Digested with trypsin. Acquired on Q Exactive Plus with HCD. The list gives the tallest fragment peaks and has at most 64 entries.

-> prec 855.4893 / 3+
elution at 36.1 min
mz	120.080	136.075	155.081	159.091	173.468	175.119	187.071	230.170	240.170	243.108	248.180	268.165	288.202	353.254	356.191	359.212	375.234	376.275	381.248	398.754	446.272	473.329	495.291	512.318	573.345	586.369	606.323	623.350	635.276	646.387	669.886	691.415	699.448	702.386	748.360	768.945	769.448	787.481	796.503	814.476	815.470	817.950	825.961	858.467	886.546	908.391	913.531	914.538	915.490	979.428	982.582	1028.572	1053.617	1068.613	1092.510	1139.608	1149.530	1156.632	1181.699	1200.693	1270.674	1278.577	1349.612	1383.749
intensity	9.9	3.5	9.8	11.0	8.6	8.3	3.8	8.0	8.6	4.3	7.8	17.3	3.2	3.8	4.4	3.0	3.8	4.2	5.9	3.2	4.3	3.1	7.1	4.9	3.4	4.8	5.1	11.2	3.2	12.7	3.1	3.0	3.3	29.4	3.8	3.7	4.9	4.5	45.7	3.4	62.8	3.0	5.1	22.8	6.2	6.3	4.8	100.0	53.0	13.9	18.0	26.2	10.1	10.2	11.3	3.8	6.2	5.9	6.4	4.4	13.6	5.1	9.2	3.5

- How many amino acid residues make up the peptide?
  Its length is 22 residues.

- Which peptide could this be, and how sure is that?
  (+229.16)-ELTELVPGILNQLGPDSLASLR - very high, 99%

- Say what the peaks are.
  internal PG at 155.08, y1+ at 175.12, whole tag at 230.17, internal NQ at 243.11, internal PGI at 268.17, y2+ at 288.20, internal LNQ at 356.19, b1+ at 359.21, y3+ at 375.23, internal PGIL at 381.25, y4+ at 446.27, internal PGILN at 495.29, b3+ at 573.35, internal PGILNQ at 623.35, y6+ at 646.39, b4+ at 702.39, a5+ at 787.48, b5+ at 815.47, y16++ at 825.96, y8+ at 858.47, a6+ at 886.55, b6+ at 914.54, y9+ at 915.49, y10+ at 1028.57, b8+ at 1068.61, y11-NH3+ at 1139.61, y11+ at 1156.63, b9+ at 1181.70, y12+ at 1270.67, y13+ at 1383.75

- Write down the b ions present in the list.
  b1, b3, b4, b5, b6, b8 and b9.